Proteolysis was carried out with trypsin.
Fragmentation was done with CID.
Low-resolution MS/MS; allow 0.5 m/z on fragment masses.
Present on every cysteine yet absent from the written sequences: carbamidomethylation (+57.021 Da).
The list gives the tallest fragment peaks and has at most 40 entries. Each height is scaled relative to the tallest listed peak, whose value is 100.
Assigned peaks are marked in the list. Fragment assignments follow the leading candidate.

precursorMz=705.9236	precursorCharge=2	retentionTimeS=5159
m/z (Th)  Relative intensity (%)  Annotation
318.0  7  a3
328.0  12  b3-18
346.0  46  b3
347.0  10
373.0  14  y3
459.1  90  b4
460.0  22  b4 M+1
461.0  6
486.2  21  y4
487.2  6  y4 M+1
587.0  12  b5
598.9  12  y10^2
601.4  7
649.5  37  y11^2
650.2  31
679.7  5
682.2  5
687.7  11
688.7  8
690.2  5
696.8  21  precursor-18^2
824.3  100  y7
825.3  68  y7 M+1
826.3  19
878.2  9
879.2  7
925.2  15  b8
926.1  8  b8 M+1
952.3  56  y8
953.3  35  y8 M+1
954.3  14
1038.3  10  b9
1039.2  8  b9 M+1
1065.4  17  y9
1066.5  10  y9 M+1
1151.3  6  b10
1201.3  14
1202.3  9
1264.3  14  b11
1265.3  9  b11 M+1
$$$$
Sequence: [+42.0106]-ATMLQPQIILLK (prob. 0.99)
PTMs: acetylation on the N-terminus | Monoisotopic mass: 1409.8316 Da | Mass error: +0.7 ppm | Bond coverage: 9 of 11 | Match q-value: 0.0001 | Residues the ladder does not order: P6-I8